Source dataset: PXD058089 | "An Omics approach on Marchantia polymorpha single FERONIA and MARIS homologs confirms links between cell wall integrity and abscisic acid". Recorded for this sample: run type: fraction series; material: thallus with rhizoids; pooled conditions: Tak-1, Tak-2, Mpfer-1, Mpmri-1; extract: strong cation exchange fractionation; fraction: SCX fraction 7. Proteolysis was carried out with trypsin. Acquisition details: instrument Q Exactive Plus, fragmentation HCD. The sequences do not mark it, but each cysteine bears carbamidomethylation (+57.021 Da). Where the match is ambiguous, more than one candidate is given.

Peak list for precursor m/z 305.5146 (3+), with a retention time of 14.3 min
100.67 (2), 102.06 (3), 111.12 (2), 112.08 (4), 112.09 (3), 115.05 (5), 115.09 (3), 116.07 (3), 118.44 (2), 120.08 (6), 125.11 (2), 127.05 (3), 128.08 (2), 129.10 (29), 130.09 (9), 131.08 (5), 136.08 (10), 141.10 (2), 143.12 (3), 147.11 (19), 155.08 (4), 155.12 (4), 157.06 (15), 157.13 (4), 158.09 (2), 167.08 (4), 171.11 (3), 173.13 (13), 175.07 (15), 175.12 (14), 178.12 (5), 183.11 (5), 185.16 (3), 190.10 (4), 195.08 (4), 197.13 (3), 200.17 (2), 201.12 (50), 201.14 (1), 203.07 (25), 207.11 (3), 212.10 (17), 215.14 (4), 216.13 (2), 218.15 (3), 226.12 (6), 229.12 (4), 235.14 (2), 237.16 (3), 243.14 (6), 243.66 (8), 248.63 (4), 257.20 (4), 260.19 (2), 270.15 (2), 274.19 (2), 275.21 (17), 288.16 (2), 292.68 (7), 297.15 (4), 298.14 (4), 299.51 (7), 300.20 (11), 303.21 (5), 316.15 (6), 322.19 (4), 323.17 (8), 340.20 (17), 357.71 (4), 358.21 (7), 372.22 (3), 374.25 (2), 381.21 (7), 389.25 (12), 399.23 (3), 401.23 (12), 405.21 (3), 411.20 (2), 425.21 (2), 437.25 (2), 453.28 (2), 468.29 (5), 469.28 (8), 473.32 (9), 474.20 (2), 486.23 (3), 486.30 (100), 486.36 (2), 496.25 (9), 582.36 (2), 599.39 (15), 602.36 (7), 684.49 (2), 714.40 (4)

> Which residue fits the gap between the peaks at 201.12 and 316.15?
A residue mass of 115.03, that of aspartate (D), matches the observed gap of 115.03.

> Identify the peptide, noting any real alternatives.
* LSDIPNKK - 99%

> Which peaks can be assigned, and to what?
486.30 → y4
201.12 → b2
129.10 → y1-H2O
203.07 → int(SD)
147.11 → y1
340.20 → int(PNK)
275.21 → y2
212.10 → int(PN)
599.39 → y5
175.07 → int(SD-CO)
173.13 → a2
401.23 → y7(2+)
389.25 → y3
300.20 → y5(2+)
130.09 → y1-NH3
469.28 → y4-NH3
243.66 → y4(2+)
299.51 → precursor-H2O(3+)
316.15 → b3
243.14 → int(NK)
183.11 → b2-H2O
468.29 → y4-H2O
298.14 → b3-H2O
229.12 → int(DI)
357.71 → y6(2+)
257.20 → y2-H2O
372.22 → y3-NH3
582.36 → y5-NH3
288.16 → a3
453.28 → int(IPNK)
235.14 → y4-NH3(2+)

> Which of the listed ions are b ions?
b2 and b3.